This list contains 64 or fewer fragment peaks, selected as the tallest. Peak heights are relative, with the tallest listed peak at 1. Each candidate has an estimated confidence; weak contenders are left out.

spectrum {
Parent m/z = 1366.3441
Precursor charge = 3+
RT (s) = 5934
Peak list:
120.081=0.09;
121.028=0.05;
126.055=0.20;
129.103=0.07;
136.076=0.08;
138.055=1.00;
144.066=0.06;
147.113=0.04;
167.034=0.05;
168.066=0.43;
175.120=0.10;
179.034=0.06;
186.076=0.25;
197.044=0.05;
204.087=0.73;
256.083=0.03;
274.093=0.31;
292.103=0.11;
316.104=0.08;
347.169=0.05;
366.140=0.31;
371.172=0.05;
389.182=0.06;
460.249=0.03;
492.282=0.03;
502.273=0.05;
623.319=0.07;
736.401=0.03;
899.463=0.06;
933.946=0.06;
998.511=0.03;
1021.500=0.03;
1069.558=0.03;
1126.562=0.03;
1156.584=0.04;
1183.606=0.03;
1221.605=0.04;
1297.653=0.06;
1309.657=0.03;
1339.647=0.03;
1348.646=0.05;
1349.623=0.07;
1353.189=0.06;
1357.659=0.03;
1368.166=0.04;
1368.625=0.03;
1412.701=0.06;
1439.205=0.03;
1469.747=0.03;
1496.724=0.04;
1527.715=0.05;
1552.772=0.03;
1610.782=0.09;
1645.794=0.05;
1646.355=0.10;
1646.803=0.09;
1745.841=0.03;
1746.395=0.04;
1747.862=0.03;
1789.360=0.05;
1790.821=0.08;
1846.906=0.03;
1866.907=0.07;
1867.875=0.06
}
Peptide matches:
1) FGTTISSLADLNGDGLRDVAVGAPLEDDNGGAVYIYLGDR (probable)
Modifications: none | Theoretical neutral mass: 4096.0025 Da | Explained intensity: 20% | Neutral mass: 4096.010 Da | Order taken from the database: F1-I5, S7-L8, A9-D10, L11-N12, G13-D14, G15-A23, P24-E26, G38-D39
Identified fragments: immonium F (120.081), immonium Y (136.076), y1 (175.120), y3 (347.169), b4-H2O (389.182), y4 (460.249), b5-H2O (502.273), y5 (623.319), y6 (736.401), y7 (899.463), y17^2+ (933.946), y8 (998.511), y9 (1069.558), y11 (1183.606), y12 (1297.653), y26^2+ (1353.189), y13 (1412.701), y28^2+ (1439.205), y14 (1527.715), y30^2+ (1552.772), y32^2+ (1645.794), y34^2+ (1745.841), y35^2+ (1789.360), y17 (1866.907)

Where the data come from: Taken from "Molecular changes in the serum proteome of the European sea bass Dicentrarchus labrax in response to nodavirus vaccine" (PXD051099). The sample originates from Dicentrarchus labrax. Conditions of this sample: material: blood serum. For digestion, trypsin was used. The experiment used Orbitrap Exploris 480 as its mass spectrometer.